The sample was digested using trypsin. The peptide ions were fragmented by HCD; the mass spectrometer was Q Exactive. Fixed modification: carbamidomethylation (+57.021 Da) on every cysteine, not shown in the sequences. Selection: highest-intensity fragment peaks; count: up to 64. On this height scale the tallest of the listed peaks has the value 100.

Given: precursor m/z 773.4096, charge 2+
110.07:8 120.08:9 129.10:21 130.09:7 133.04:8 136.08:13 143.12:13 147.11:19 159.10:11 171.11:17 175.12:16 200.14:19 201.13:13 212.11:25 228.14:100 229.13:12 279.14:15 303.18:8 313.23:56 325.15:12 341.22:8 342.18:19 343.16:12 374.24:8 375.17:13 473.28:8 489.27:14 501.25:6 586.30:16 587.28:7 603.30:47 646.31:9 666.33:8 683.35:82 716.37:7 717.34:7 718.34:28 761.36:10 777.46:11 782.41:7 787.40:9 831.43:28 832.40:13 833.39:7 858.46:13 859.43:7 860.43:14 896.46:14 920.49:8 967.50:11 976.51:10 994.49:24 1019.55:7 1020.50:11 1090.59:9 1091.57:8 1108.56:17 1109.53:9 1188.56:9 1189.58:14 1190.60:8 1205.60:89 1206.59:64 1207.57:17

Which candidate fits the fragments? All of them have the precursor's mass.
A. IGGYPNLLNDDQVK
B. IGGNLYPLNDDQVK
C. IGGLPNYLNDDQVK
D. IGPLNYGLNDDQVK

The answer is C. Number of matched b and y ions: 7 for A, 8 for B, 11 for C and 6 for D.

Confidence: near certain, 99%
Matched peaks: 228.14 = b3, 1205.60 = y10, 313.23 = a4, 603.30 = y10++, 831.43 = y7, 718.34 = y6, 994.49 = y8, 129.10 = y1-H2O, 147.11 = y1, 200.14 = a3, 171.11 = b2, 1108.56 = y9, 586.30 = y5-H2O, 489.27 = y4, 143.12 = a2, 136.08 = Imm-Y, 343.16 = int LND, 1188.56 = y10-NH3, 374.24 = y3, 341.22 = b4, 587.28 = y5-NH3, 130.09 = y1-NH3